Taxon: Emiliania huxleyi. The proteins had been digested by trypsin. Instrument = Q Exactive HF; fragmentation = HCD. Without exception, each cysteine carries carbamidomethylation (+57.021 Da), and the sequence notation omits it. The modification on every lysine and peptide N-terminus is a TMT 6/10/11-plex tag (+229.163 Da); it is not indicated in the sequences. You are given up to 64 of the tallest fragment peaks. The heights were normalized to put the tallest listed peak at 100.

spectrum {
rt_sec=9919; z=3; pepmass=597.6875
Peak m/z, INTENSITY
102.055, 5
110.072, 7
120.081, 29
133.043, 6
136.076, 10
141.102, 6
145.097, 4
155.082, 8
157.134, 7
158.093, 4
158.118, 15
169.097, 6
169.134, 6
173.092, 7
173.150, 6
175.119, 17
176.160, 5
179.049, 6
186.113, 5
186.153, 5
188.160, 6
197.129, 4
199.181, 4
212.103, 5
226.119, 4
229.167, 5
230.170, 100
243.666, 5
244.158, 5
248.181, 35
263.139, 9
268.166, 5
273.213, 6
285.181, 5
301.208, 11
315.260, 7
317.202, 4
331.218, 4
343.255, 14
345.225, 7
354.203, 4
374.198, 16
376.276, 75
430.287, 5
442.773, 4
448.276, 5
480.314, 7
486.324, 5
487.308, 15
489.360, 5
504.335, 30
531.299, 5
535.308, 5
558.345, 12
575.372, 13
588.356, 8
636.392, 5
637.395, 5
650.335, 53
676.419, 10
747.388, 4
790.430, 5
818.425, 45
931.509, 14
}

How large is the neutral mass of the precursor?
1790.041 Da, calculated as (m/z − 1.00728) × 3.

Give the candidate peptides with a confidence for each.
AFSDPAILATAQK
Certainty: 99%

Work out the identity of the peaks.
376.276 -> y1; 504.335 -> y2; 575.372 -> y3; 676.419 -> y4; 301.208 -> b1; 448.276 -> b2; 535.308 -> b3; 650.335 -> b4; 747.388 -> b5; 818.425 -> b6; 931.509 -> b7; 486.324 -> y2-18; 244.158 -> y2-17^2+; 558.345 -> y3-17; 273.213 -> a1; 790.430 -> a6; 141.102 -> int. PA-28; 145.097 -> int. AT-28; 155.082 -> int. AT-18; 169.097 -> int. PA; 173.092 -> int. AT; 120.081 -> immonium F; 230.170 -> intact tag

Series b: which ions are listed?
b1, b2, b3, b4, b5, b6 and b7.

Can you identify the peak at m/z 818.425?
m/z 818.425 corresponds to b6, i.e. the first 6 residues (AFSDPA), charge 1+.